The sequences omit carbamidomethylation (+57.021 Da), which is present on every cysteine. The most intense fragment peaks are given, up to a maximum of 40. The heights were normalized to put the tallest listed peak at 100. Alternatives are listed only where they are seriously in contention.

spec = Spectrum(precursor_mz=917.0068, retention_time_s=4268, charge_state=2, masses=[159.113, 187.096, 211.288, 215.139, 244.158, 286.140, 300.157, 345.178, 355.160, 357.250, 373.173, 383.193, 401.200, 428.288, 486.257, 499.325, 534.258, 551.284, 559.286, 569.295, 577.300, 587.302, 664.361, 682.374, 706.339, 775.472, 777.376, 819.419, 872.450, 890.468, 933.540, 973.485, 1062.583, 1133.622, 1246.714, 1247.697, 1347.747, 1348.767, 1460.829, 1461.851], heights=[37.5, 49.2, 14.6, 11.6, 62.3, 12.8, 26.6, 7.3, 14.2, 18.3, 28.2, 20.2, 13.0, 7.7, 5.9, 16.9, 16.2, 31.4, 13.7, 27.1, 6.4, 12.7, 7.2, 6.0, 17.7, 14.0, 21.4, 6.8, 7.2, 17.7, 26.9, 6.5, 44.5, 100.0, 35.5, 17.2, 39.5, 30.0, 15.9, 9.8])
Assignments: a2 at 159.11, internal-LT at 215.14, internal-VGE at 286.14, internal-GEL at 300.16, a4 at 345.18, b4-H2O at 355.16, y3 at 357.25, b4 at 373.17, internal-GELT at 401.20, y4 at 428.29, b5 at 486.26, y5 at 499.33, b6-H2O at 569.30, b6 at 587.30, b7-H2O at 682.37, y7 at 775.47, y9 at 933.54, y10 at 1062.58, y11 at 1133.62, y12 at 1246.71, y13 at 1347.75, y14 at 1460.83
Interpretation: SVGELTIAESAYLAALPK
Confidence in the match: 99%
Lower-ranked matches: none close
Chemical formula: C83H137N19O27
Intensity explained: 59%
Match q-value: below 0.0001
Observed mass: 1831.999 Da

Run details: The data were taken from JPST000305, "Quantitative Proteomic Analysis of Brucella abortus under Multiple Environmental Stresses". In terms of species, the sample is from Brucella abortus. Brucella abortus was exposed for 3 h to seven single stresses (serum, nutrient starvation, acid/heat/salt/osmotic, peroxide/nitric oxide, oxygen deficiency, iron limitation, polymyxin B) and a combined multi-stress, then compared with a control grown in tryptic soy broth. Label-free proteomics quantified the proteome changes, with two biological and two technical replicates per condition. Proteolytic enzyme: trypsin. Data were collected on Q Exactive.